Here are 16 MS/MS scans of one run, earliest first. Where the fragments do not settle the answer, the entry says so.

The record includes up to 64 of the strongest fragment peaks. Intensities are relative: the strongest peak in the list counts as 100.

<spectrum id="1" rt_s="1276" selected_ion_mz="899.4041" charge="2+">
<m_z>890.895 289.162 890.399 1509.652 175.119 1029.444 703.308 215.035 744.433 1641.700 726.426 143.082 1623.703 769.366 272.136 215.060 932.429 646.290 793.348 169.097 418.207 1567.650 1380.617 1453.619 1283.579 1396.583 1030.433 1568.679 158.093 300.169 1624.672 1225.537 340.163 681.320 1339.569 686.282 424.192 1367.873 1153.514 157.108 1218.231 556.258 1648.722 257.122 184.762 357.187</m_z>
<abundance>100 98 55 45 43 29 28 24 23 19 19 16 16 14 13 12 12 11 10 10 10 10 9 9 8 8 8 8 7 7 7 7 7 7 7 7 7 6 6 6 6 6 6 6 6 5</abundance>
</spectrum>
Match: AAAGGGGGGGRYYGGGNEGGR [0.90]
Marked peaks:
890.90,precursor-NH3++
289.16,y(3)
890.40,precursor-H2O++
1509.65,b(18)
175.12,y(1)
1029.44,y(10)
703.31,y(8)
143.08,b(2)
1623.70,b(20)
769.37,b(11)
272.14,y(3)-NH3
932.43,b(12)
646.29,y(7)
418.21,y(4)
1567.65,y(18)-NH3
1380.62,b(17)
1453.62,y(16)-NH3
1396.58,y(15)-NH3
158.09,y(1)-NH3
1225.54,y(12)-NH3
1339.57,y(14)-NH3
686.28,y(8)-NH3
424.19,b(7)-H2O
157.11,y(1)-H2O
556.26,b(9)
257.12,internal AAGG

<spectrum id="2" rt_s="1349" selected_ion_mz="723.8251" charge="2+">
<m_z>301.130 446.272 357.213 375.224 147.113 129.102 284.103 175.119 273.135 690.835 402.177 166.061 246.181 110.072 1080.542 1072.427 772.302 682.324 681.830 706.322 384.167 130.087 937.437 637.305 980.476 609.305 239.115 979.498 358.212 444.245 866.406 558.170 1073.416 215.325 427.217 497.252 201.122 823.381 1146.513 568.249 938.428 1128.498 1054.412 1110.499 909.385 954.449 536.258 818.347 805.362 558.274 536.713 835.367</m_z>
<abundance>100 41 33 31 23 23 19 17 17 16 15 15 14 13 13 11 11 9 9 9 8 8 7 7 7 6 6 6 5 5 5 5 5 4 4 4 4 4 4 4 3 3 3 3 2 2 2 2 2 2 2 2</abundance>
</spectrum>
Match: YHTINGHNC[+31.9898]EVK [0.90]
Marked peaks:
301.13,b(2)
357.21,y(3)-H2O
375.22,y(3)
147.11,y(1)
129.10,y(1)-H2O
273.14,a(2)
402.18,b(3)
246.18,y(2)
110.07,imm(H)
1072.43,b(9)
384.17,b(3)-H2O
130.09,y(1)-NH3
239.12,internal HT
497.25,b(4)-H2O
823.38,b(7)
1146.51,y(10)
1054.41,b(9)-H2O
818.35,y(7)
536.71,b(9)++

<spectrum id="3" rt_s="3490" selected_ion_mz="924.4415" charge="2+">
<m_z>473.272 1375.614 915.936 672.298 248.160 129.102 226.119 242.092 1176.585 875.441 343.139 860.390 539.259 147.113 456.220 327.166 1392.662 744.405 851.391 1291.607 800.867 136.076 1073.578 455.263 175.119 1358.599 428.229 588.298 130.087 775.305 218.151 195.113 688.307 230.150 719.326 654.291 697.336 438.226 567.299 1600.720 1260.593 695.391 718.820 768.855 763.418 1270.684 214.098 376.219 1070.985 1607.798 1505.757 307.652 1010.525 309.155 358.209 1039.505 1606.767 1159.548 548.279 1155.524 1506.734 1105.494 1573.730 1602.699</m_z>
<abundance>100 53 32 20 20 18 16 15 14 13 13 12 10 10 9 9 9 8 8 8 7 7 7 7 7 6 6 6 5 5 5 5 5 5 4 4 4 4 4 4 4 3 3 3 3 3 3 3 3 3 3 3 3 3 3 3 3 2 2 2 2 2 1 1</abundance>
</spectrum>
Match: W[+15.9949]GT[-18.0106]LTDCVVMRDPQTK [0.40]
Marked peaks:
473.27,y(4)
1375.61,b(12)
915.94,precursor-NH3++
672.30,b(6)
248.16,y(2)
129.10,y(1)-H2O
226.12,internal PQ
242.09,b(2)-H2O
1176.59,y(10)
875.44,y(7)
343.14,b(3)
539.26,b(5)-H2O
147.11,y(1)
456.22,b(4)
327.17,internal PQT
1392.66,y(12)
744.41,y(6)
851.39,b(15)++
1291.61,y(11)
800.87,b(14)++
1073.58,y(9)
455.26,y(4)-H2O
1358.60,b(12)-NH3
428.23,a(4)
588.30,y(5)
130.09,y(1)-NH3
775.31,b(7)
688.31,b(12)++
230.15,y(2)-H2O
654.29,b(6)-H2O
1600.72,b(14)
1260.59,b(11)
376.22,y(3)
1505.76,y(13)
309.16,internal PQT-H2O
358.21,y(3)-H2O
1159.55,y(10)-NH3

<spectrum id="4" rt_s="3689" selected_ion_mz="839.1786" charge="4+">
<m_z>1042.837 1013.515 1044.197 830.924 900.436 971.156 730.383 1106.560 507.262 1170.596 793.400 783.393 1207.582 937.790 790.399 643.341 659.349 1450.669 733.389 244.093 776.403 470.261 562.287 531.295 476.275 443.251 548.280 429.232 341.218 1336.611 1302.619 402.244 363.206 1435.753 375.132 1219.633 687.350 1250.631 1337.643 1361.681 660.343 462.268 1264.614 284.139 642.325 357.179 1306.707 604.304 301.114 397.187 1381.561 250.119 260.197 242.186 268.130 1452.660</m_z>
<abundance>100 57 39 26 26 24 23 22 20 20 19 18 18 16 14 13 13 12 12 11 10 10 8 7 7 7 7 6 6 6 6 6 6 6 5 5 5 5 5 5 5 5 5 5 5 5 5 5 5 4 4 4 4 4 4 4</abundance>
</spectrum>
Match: IITDVIGNPEEERRAAFYHQPWAQEAVGR picked at isotope +1 [0.90]
Marked peaks:
1042.84,y(27)+++
1013.52,y(9)
730.38,y(7)
1106.56,b(19)++
507.26,y(9)++
1170.60,b(20)++
937.79,y(24)+++
659.35,y(6)
562.29,y(10)-H2O++
531.30,y(5)
443.25,b(4)
429.23,internal ITDV
402.24,y(4)
284.14,internal PW
642.33,y(6)-NH3
357.18,y(7)-NH3++

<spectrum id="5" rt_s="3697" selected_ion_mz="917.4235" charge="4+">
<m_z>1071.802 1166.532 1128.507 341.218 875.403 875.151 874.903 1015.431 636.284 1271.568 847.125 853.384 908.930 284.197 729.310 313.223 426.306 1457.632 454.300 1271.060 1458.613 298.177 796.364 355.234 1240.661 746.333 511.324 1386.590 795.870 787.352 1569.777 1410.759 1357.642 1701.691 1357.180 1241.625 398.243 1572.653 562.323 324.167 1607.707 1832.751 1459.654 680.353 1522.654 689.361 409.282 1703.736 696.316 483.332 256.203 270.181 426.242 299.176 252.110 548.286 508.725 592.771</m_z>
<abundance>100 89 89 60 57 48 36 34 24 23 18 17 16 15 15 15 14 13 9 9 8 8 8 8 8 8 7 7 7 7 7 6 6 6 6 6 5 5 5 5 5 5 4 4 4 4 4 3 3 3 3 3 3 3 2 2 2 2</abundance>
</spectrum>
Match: unidentified

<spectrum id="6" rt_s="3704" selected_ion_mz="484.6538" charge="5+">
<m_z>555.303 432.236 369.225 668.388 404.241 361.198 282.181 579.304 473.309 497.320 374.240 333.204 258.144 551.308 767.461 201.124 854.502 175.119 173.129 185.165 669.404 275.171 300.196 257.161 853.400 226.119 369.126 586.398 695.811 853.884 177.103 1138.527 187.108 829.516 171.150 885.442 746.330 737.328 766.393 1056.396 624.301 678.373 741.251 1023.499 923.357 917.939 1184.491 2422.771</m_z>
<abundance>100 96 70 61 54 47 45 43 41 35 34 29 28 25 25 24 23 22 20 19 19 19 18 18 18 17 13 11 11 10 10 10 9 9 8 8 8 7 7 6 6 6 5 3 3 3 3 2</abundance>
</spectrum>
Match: RGFAFVTFD[-18.0106]DHDTVDKIVVQK [0.40] / RGFAFVT[-18.0106]FDDHDTVDKIVVQK [0.35] / RGFAFVTFDD[-18.0106]HDTVDKIVVQK [0.10]
Marked peaks, assuming the first:
432.24,b(4)
404.24,a(4)
361.20,b(3)
579.30,b(5)
473.31,y(4)
374.24,y(3)
333.20,a(3)
258.14,y(2)-NH3
551.31,a(5)
275.17,y(2)
257.16,y(2)-H2O
586.40,y(5)
695.81,b(12)++
1138.53,b(10)
829.52,y(7)
746.33,b(13)++
737.33,b(13)-H2O++
678.37,b(6)
1023.50,b(9)

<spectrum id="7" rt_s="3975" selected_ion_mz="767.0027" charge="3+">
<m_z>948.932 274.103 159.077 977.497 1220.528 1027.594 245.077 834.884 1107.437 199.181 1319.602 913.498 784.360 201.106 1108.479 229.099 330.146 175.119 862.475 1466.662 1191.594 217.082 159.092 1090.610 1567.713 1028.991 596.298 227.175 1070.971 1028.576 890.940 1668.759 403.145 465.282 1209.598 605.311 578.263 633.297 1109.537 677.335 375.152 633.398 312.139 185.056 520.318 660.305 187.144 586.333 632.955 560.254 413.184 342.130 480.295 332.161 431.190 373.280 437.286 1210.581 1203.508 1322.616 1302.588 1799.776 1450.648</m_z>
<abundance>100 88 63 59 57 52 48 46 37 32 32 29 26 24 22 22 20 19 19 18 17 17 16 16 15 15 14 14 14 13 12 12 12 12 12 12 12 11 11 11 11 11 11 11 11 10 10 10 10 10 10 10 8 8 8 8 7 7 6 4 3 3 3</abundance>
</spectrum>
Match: SADEPMTTFVLCNE[-18.0106]CGNRW[+15.9949]K [0.40]
Marked peaks:
948.93,y(16)++
274.10,b(3)
159.08,b(2)
1220.53,y(10)
245.08,internal DE
834.88,y(14)++
1107.44,y(9)
1319.60,y(11)
784.36,y(13)++
201.11,internal PM-CO
229.10,internal PM
330.15,internal PMT
1466.66,y(12)
217.08,internal DE-CO
159.09,imm(W)
1567.71,y(13)
1070.97,y(18)++
1668.76,y(14)
403.15,b(4)
578.26,internal PMTTF
677.34,internal PMTTFV
375.15,a(4)
312.14,internal PMT-H2O
660.31,y(11)++
342.13,internal DEP
332.16,y(2)-NH3
1203.51,y(10)-NH3

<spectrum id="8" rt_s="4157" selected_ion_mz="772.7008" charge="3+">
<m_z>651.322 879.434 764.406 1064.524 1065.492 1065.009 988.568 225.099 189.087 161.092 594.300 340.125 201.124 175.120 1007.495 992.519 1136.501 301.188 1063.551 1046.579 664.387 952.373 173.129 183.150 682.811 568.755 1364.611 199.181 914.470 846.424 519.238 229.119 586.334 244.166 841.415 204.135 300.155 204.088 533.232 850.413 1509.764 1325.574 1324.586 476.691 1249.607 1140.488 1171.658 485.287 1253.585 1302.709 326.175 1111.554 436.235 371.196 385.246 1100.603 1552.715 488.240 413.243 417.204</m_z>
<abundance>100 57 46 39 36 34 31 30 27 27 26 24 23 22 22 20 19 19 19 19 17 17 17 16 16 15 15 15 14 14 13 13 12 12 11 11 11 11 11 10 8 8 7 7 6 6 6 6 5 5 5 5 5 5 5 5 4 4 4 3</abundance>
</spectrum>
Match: STPDGTE[-18.0106]HGEFLALDLGGTNFR [0.15] / STPD[-18.0106]GTEHGEFLALDLGGTNFR [0.10] / STPDGT[-18.0106]EHGEFLALDLGGTNFR [0.10]
Marked peaks, assuming the first:
651.32,y(6)
879.43,y(8)
764.41,y(7)
189.09,b(2)
161.09,a(2)
594.30,y(5)
201.12,internal LD-CO
175.12,y(1)
992.52,y(9)
1063.55,y(10)
229.12,internal LD
300.16,internal ALD
1509.76,y(14)
1324.59,b(13)
436.24,y(3)
413.24,internal LALD

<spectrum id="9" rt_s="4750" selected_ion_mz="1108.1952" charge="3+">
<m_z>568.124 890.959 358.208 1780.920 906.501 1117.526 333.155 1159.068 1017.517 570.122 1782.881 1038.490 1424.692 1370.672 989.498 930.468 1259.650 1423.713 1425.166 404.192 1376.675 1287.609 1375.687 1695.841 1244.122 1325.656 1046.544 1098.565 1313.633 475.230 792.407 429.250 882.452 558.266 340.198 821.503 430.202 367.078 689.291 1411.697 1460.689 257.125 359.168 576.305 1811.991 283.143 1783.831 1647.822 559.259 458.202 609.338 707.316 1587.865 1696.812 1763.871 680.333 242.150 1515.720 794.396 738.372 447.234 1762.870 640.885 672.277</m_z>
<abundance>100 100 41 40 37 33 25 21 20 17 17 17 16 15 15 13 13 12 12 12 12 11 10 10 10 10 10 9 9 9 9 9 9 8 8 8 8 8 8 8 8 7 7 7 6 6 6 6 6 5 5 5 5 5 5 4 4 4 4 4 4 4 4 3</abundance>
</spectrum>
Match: FGQAATMEGIGAIGGT[+79.9663]PPAFNRPAPGAEFAPNK [0.85]
Marked peaks:
890.96,y(17)++
358.21,y(3)
1780.92,y(17)
333.16,b(3)
1159.07,y(23)++
1038.49,y(20)++
1424.69,y(28)++
989.50,y(20)-H3PO4++
930.47,y(9)
1259.65,y(26)-H3PO4++
404.19,b(4)
1287.61,b(14)-NH3
1375.69,y(28)-H3PO4++
1244.12,y(25)++
1098.57,y(11)
475.23,b(5)
429.25,y(4)
882.45,y(17)-NH3++
558.27,b(6)-H2O
340.20,y(3)-H2O
257.13,internal GQA
576.31,y(5)
283.14,internal APN
559.26,b(6)-NH3
458.20,b(5)-NH3
707.32,b(7)
1763.87,y(17)-NH3
242.15,internal IGA
447.23,a(5)
1762.87,y(17)-H2O

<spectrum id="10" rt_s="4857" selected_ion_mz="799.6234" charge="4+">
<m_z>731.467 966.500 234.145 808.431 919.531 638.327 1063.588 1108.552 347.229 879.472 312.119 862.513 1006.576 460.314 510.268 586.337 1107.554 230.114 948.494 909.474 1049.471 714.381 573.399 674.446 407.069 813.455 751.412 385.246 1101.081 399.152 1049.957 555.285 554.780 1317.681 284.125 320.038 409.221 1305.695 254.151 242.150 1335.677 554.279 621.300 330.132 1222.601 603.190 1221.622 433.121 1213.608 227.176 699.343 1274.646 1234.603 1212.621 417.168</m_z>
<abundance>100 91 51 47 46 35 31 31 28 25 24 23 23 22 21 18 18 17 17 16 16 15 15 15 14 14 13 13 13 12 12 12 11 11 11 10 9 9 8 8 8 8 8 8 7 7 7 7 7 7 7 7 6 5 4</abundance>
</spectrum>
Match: ESESCDCLQGFQLTHSLGGGT[-18.0106]GSGMGTLLISK [0.10] / ESESCDCLQGFQLTHS[-18.0106]LGGGTGSGMGTLLISK [0.10] / ESESCDCLQGFQLT[-18.0106]HSLGGGTGSGMGTLLISK [0.10]
Marked peaks, assuming the first:
731.47,y(7)
234.15,y(2)
919.53,y(9)
1063.59,y(11)
347.23,y(3)
862.51,y(8)
460.31,y(4)
573.40,y(5)
674.45,y(6)
385.25,internal GTLL
1101.08,y(23)++
1317.68,y(15)

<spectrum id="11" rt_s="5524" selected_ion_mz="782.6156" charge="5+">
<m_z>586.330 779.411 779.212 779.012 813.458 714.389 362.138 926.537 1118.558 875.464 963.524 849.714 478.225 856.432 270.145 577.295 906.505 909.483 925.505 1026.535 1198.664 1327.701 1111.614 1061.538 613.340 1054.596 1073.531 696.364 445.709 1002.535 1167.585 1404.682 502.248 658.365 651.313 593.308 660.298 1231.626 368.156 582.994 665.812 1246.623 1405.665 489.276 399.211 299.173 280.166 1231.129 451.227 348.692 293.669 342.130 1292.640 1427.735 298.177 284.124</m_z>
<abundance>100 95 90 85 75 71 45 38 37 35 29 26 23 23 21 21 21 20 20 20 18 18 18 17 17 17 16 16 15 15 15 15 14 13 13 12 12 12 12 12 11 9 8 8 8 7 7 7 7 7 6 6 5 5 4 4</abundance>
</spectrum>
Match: QQQEGLSHLISIIKDDLEDIKLVEHGLNETIHSR picked at isotope +1 [0.55]
Marked peaks:
779.41,precursor-NH3^5 2nd isotope
779.21,precursor-NH3^5 isotope
779.01,precursor-NH3^5
856.43,y(7)
925.51,y(24)+++
1026.54,y(9)
613.34,y(5)
1073.53,b(19)-NH3++
696.36,y(12)++
445.71,b(8)-H2O++
502.25,b(9)-H2O++
1231.63,y(21)++ isotope
368.16,b(3)-NH3
399.21,y(3)
1231.13,y(21)++
1292.64,y(11)

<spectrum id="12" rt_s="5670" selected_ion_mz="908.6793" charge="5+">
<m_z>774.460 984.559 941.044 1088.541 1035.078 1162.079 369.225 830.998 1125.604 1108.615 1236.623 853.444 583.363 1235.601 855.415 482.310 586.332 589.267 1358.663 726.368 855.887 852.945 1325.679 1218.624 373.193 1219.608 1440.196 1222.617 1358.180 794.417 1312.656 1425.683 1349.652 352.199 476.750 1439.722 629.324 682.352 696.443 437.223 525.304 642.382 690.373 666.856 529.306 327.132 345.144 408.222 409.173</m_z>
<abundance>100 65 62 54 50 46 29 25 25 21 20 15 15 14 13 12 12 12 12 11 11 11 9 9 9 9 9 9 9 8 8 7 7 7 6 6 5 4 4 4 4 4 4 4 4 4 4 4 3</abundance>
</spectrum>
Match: MLQTDPTARPTIHELLNDEFFTSGYIPARLPITCLTIPPR picked at isotope +1 [0.90]
Marked peaks:
774.46,y(14)++
984.56,y(18)++
941.04,y(17)++
1088.54,b(19)++
1035.08,y(19)++
1162.08,b(20)++
369.23,y(3)
831.00,y(15)++
1108.62,y(20)++
853.44,b(15)++ isotope
583.36,y(5)
1235.60,b(21)++
482.31,y(4)
589.27,b(5)
852.95,b(15)++
1325.68,b(12)
373.19,b(3)
1358.18,b(24)++
1349.65,b(24)-NH3++
352.20,y(3)-NH3
696.44,y(6)
327.13,internal QTD-H2O
345.14,internal QTD
409.17,internal TSGY

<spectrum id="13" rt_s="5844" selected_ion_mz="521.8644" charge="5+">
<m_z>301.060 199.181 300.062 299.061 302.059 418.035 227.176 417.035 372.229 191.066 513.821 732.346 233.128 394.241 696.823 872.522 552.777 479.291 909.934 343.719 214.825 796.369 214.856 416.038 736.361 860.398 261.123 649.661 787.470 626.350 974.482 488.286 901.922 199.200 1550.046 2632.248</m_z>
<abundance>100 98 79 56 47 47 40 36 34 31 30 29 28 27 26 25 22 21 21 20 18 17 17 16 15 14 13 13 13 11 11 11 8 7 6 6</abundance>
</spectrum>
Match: IIGDPYKVQQACE[-18.0106]M[+15.9949]VMDILRER [0.15] / IIGDPYKVQQACEM[+15.9949]VMD[-18.0106]ILRER [0.10] / IIGDPYKVQQACE[-18.0106]MVM[+15.9949]DILRER [0.10]
Marked peaks, assuming the first:
199.18,a(2)
227.18,b(2)
732.35,y(12)++
696.82,y(11)++
909.93,y(15)++
343.72,y(5)++
796.37,y(13)++
736.36,y(18)+++
860.40,y(14)++
649.66,y(16)+++
488.29,internal PYKV

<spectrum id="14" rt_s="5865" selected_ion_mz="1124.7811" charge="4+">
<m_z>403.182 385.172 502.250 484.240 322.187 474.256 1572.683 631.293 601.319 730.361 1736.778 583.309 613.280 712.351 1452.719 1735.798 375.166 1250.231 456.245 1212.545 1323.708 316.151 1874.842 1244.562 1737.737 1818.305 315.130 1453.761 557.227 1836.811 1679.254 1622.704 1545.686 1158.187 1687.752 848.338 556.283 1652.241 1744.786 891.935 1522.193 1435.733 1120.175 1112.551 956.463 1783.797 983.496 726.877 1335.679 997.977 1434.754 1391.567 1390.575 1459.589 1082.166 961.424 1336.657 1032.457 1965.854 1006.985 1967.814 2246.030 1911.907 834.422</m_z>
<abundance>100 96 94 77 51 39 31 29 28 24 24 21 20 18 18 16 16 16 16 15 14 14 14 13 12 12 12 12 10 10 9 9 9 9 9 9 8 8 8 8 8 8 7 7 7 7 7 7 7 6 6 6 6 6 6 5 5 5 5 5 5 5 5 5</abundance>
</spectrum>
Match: VSDTVVEPYNATLSIHQLVENTDETYCIDNEALYDICFR picked at isotope +3 [0.40] / VSDTVVEPYNATLSIHQLVENTDETYCIDN[+0.9840]EALYDICFR picked at isotope +2 [0.15]
Marked peaks, assuming the first:
403.18,b(4)
385.17,b(4)-H2O
502.25,b(5)
484.24,b(5)-H2O
322.19,y(2)
474.26,a(5)
601.32,b(6)
730.36,b(7)
583.31,b(6)-H2O
613.28,y(10)-H2O++
712.35,b(7)-H2O
375.17,internal PYN
456.25,internal LVEN
316.15,internal DTV
315.13,internal NEA

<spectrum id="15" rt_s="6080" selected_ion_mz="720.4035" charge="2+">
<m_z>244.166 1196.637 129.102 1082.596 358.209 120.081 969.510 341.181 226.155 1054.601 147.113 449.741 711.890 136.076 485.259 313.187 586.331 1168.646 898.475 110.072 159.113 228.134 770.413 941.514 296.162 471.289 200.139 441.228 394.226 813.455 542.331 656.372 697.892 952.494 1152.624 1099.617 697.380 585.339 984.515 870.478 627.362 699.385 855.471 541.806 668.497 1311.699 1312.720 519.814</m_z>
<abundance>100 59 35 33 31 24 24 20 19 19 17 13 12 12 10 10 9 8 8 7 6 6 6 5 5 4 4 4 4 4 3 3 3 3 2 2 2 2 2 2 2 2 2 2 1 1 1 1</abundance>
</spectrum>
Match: SVLREANQAINPK [0.99]
Marked peaks:
244.17,y(2)
1196.64,b(11)
129.10,y(1)-H2O
1082.60,b(10)
358.21,y(3)
969.51,b(9)
341.18,y(3)-NH3
226.16,y(2)-H2O
1054.60,a(10)
147.11,y(1)
449.74,b(8)++
711.89,precursor-NH3++
485.26,b(9)++
313.19,internal QAI
1168.65,a(11)
898.48,b(8)
159.11,a(2)
228.13,internal IN
770.41,b(7)
941.51,a(9)
471.29,y(4)
200.14,internal IN-CO
441.23,b(8)-NH3++
542.33,y(5)
656.37,b(6)
952.49,b(9)-NH3
585.34,b(5)
984.52,y(9)
870.48,a(8)
855.47,y(8)
541.81,b(10)++

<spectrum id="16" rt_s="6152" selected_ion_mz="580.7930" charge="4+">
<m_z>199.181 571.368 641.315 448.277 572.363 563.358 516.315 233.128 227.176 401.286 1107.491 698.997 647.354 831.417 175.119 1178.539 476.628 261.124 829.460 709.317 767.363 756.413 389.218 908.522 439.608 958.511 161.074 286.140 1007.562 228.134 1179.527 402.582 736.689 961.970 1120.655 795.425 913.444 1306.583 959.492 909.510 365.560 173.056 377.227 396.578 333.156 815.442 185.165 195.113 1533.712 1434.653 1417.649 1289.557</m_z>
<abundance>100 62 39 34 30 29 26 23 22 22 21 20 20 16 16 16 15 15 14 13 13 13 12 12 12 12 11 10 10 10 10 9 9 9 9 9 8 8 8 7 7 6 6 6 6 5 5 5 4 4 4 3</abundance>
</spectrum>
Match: IIGDPYKVQQACE[-18.0106]M[+15.9949]VMDILR [0.85]
Marked peaks:
199.18,a(2)
641.32,y(16)+++
516.32,y(4)
233.13,internal PY-CO
227.18,b(2)
401.29,y(3)
1107.49,y(9)
647.35,y(5)
831.42,y(14)++
175.12,y(1)
1178.54,y(10)
261.12,internal PY
829.46,y(7)-CH4SO
709.32,y(12)-NH3++
767.36,y(13)++
389.22,internal PYK
286.14,internal IGD
228.13,internal VQ
1306.58,y(11)
173.06,internal GD
1533.71,y(13)
1434.65,y(12)
1417.65,y(12)-NH3
1289.56,y(11)-NH3

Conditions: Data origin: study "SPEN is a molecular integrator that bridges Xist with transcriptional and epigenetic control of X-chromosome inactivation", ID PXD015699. The sample is from Mus musculus. The study asks how the Xist-binding protein SPEN mediates gene silencing during X-chromosome loss of activity in mouse embryos and embryonic stem cells. Proteomics after GFP-trap pull-down from nuclear extracts was used to identify protein partners of SPEN's SPOC domain. The proteins underwent trypsin digestion. Recorded with HCD fragmentation (instrument: Q Exactive HF-X).